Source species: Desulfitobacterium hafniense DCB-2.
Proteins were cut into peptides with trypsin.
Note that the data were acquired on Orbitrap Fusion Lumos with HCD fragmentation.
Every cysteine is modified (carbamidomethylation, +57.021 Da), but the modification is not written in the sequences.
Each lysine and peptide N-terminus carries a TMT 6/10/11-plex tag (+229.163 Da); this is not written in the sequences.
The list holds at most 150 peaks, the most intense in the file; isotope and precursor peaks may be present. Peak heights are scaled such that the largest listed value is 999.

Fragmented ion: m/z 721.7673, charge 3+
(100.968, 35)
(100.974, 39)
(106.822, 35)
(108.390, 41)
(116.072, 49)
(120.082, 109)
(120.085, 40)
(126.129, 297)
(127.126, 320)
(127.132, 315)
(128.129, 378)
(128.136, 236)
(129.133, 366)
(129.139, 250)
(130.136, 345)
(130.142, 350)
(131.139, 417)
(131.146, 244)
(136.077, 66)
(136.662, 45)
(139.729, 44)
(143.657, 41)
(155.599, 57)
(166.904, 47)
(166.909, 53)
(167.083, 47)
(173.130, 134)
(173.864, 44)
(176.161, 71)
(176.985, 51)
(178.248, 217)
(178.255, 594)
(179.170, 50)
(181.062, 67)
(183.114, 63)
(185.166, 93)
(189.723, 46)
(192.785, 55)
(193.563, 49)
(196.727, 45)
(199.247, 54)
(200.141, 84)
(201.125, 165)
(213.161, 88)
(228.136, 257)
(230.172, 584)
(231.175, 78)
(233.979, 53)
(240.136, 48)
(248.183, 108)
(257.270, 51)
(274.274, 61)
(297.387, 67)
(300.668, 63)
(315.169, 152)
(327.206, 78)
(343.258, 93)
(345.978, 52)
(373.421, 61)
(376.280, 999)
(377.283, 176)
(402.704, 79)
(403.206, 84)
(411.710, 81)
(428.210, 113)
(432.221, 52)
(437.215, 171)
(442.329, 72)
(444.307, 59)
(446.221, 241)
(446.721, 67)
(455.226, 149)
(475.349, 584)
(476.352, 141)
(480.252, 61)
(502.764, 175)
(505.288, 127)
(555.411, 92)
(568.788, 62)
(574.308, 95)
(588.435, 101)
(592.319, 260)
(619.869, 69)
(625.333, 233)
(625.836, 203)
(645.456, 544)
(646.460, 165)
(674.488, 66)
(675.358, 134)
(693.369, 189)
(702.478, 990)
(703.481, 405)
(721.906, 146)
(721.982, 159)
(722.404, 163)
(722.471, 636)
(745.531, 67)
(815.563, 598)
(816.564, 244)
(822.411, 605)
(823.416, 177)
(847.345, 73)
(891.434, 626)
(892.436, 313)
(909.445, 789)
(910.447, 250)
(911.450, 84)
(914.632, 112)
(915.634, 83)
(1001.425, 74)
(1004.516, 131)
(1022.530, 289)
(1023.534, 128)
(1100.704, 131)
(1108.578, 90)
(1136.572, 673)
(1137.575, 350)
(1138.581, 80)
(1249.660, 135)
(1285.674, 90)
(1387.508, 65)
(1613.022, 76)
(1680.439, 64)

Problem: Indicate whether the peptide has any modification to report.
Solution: No, nothing to report.

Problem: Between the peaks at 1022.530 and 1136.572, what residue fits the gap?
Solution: It works out to 114.042, which fits asparagine (N) (residue mass 114.043).

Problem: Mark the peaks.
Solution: y1 +K = 376.280, y2 +V = 475.349, y3 +L = 588.435, y4 +G = 645.456, y5 +G = 702.478, y6 +I = 815.563, y7 +V = 914.632, b3 +TSS = 505.288, b4 +S = 592.319, b5 +T = 693.369, b6 +E = 822.411, b7 +S = 909.445, b8 +L = 1022.530, b9 +N = 1136.572, b10 +L = 1249.660, b4-H2O = 574.308, b5-H2O = 675.358, b7-H2O = 891.434, b8-H2O = 1004.516, a9 = 1108.578, internal SL-CO = 173.130, internal SL-H2O = 183.114, internal LV-CO = 185.166, internal LN-CO = 200.141, internal SL = 201.125, internal LV = 213.161, internal LN = 228.136, internal SLN = 315.169, internal NLV = 327.206, whole tag = 230.172, tag reporter = 126.129, tag reporter = 127.126, tag reporter = 127.132, tag reporter = 128.129, tag reporter = 128.136, tag reporter = 129.133, tag reporter = 129.139, tag reporter = 130.136, tag reporter = 130.142, tag reporter = 131.139, tag reporter = 131.146, whole tag 13C = 231.175, y1 13C = 377.283, y2 13C = 476.352, y4 13C = 646.460, y5 13C = 703.481, y6 13C = 816.564, b6 13C = 823.416, b7-H2O 13C = 892.436, b7 13C = 910.447, b7 13C2 = 911.450, y7 13C = 915.634, b8 13C = 1023.534, b9 13C = 1137.575, b9 13C2 = 1138.581

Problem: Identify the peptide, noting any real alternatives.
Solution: TSSSTESLNLVIGGLVK
Probability: 0.99
Lower-ranked matches: none

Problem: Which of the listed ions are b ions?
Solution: b3, b4, b5, b6, b7, b8, b9 and b10.

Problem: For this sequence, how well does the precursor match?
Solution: Taking 721.7594 as the calculated m/z, the error equals +10.9 ppm.

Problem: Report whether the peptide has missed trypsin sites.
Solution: It has none.

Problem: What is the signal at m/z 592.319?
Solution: For m/z 592.319, the assignment is b4: the first 4 residues (TSSS), charge 1+.